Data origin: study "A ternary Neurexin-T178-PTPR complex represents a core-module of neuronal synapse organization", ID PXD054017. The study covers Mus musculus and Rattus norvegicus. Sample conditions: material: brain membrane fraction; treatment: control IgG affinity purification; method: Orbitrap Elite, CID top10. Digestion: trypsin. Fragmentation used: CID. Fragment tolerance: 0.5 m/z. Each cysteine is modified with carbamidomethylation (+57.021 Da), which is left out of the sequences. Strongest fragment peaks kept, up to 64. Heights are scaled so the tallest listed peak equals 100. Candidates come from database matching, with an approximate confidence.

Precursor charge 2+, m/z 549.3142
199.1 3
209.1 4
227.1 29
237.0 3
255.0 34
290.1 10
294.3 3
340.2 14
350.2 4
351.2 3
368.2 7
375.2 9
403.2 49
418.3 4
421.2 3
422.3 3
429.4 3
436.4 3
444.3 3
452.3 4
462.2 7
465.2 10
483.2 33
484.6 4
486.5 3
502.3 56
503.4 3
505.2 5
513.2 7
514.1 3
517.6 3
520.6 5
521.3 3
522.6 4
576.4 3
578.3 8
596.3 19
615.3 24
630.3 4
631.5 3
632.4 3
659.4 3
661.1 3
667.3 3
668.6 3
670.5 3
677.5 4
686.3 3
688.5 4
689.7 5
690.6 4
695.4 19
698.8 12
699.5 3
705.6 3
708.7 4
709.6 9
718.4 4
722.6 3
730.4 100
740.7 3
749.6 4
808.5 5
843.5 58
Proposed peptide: SSDLVKHRR
Certainty: 0.95
Could also be: none
Modified residues: none
Calculated monoisotopic mass: 1096.6101 Da
Precursor mass error: +3.4 ppm
Intensity explained: 27%
Cleavages seen: 4 of 8
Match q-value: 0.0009
Precursor neutral mass: 1096.614 Da
Peak annotations: 596.3 y4+ | 695.4 y5+ | 808.5 y6+ | 290.1 b3+ | 403.2 b4+ | 502.3 b5+ | 630.3 b6+ | 677.5 y5-H2O+ | 375.2 a4+ or b7-H2O++ | 503.4 b5+ M+1